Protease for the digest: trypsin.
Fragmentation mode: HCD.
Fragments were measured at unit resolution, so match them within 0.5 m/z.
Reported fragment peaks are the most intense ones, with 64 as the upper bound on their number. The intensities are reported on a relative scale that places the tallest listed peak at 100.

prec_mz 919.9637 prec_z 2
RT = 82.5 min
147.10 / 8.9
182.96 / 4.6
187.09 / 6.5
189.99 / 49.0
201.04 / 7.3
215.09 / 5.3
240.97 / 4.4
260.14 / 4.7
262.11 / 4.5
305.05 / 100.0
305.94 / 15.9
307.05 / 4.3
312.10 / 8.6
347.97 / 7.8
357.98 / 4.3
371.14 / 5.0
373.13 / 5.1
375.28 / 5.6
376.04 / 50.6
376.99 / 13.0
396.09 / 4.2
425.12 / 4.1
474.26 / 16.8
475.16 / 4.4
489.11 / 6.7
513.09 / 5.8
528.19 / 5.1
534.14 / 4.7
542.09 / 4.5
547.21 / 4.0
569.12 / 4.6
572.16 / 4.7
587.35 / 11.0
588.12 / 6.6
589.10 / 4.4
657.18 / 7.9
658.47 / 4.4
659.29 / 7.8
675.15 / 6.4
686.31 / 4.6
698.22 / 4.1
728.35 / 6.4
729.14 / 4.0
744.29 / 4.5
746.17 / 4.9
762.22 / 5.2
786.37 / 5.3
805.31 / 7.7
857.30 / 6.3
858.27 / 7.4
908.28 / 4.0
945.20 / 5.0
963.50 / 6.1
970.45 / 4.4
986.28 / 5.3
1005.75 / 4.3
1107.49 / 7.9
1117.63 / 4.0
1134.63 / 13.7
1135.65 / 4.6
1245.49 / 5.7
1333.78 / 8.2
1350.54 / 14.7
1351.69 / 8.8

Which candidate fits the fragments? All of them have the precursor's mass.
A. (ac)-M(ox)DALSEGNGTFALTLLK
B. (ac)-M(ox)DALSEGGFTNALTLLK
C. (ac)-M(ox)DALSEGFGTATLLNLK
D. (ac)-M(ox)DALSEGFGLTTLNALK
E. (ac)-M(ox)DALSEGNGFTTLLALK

Option A.

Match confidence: 99%
Fragment assignments: {"y1": 147.10, "b1": 189.99, "y2": 260.14, "b2": 305.05, "a3": 347.97, "b3-H2O": 357.98, "y3": 373.13, "b3": 376.04, "b3 13C": 376.99, "y4": 474.26, "y4 13C": 475.16, "b4": 489.11, "y5": 587.35, "y6": 658.47, "b7-H2O": 744.29, "b7": 762.22, "y7": 805.31, "b8-H2O": 858.27, "y9": 963.50, "y11-NH3": 1117.63, "y11": 1134.63, "y11 13C": 1135.65, "y13-NH3": 1333.78, "y13": 1350.54, "y13 13C": 1351.69}